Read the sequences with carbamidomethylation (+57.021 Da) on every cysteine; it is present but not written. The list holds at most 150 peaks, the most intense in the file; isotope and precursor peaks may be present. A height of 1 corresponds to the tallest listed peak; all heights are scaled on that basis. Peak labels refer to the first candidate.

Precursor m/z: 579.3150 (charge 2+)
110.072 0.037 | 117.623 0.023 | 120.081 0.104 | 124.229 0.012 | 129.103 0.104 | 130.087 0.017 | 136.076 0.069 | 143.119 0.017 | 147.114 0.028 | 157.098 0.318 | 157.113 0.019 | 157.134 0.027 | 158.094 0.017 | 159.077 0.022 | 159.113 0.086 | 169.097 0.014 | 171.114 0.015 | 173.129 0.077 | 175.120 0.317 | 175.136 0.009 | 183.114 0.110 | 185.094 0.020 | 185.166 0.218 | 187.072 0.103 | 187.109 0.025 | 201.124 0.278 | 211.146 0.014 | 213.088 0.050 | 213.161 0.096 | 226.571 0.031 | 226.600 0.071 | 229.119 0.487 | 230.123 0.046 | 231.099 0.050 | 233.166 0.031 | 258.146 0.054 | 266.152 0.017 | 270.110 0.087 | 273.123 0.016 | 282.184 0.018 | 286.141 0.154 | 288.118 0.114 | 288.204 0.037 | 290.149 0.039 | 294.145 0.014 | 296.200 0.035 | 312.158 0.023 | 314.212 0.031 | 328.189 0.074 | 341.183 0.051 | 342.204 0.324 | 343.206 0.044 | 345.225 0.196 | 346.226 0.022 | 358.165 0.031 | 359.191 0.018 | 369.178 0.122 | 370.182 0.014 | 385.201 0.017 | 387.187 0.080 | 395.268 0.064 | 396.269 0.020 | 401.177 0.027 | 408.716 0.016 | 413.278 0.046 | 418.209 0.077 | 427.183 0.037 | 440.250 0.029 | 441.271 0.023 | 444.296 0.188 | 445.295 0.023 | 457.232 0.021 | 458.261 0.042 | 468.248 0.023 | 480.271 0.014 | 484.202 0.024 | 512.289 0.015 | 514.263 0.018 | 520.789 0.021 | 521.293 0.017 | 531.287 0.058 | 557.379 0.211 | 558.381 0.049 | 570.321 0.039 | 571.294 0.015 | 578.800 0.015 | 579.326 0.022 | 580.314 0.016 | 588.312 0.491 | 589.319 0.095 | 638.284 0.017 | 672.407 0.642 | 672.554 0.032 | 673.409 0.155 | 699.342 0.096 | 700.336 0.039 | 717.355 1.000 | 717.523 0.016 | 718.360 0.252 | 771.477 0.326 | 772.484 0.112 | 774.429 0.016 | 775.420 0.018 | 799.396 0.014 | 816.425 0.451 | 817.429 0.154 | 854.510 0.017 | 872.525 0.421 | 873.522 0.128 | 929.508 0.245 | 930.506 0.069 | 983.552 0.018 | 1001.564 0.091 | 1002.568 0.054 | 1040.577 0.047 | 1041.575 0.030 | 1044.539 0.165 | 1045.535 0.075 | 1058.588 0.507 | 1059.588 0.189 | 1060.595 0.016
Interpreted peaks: 175.120: y1 +R | 290.149: y2 +D | 418.209: y3 +Q | 531.287: y4 +L | 588.312: y5 +G | 717.355: y6 +E | 816.425: y7 +V | 408.716: y7 2+ | 929.508: y8 +L | 1044.539: y9 +D | 229.119: b2 +LD | 342.204: b3 +L | 441.271: b4 +V | 570.321: b5 +E | 158.094: y1-NH3 | 273.123: y2-NH3 | 401.177: y3-NH3 | 514.263: y4-NH3 | 699.342: y6-H2O | 700.336: y6-NH3 | 799.396: y7-NH3 | 201.124: a2 | 314.212: a3 | 413.278: a4 | 143.119: internal GL-CO | 159.077: internal EG-CO | 171.114: internal GL | 185.166: internal LV-CO | 187.072: internal EG | 213.161: internal LV | 286.141: internal VEG | 328.189: internal DLV | 457.232: internal DLVE | 230.123: b2 iso1 | 343.206: b3 iso1 | 589.319: y5 iso1 | 718.360: y6 iso1 | 817.429: y7 iso1 | 930.506: y8 iso1 | 1045.535: y9 iso1
Possible peptides: {"LDLVEGLQDR": 0.99}
Molecular formula: C49H84N14O18; Share of listed intensity explained: 49%; Observed mass: 1156.615 Da; Stretches of unproven order: none

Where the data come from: The sample derives from Arabidopsis thaliana. Conditions of this sample: strain: Col-0; genotype: wild type; treatment: 15N metabolic labelling. Proteolysis was carried out with trypsin. The fragmentation method was HCD, and the measurements were made on Orbitrap Exploris 240.